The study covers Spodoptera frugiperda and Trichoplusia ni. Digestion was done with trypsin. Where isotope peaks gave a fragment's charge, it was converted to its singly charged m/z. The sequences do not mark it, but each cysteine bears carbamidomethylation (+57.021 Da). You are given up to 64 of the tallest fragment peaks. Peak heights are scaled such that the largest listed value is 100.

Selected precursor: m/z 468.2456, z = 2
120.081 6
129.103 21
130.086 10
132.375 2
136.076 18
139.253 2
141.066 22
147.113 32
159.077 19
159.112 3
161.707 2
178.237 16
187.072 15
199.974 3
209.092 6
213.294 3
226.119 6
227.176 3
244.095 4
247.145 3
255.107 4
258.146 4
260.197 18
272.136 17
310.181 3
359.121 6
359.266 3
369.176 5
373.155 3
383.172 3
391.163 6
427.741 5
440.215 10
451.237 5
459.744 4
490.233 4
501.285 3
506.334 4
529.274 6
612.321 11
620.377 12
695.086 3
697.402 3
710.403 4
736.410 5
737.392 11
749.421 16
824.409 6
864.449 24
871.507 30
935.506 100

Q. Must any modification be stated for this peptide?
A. None.

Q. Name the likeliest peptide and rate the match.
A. ADENFVLK
Posterior probability: 99%

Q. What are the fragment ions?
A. y1 = 147.113 | y2 = 260.197 | y3 = 359.266 | y4 = 506.334 | y5 = 620.377 | y6 = 749.421 | y7 = 864.449 | b2 = 187.072 | y1-18 = 129.103 | y1-17 = 130.086 | a2 = 159.077 | int DEN = 359.121 | int ENF-18 = 373.155 | int ENF = 391.163 | int ENFV = 490.233 | immonium F = 120.081

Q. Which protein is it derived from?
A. Peptidyl-prolyl cis-trans isomerase (LOC126912208, A0A2H1WPA7, Spodoptera frugiperda), residues 103 to 110 (other genes whose proteins hold it: 1).

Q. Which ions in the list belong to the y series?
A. y1, y2, y3, y4, y5, y6 and y7.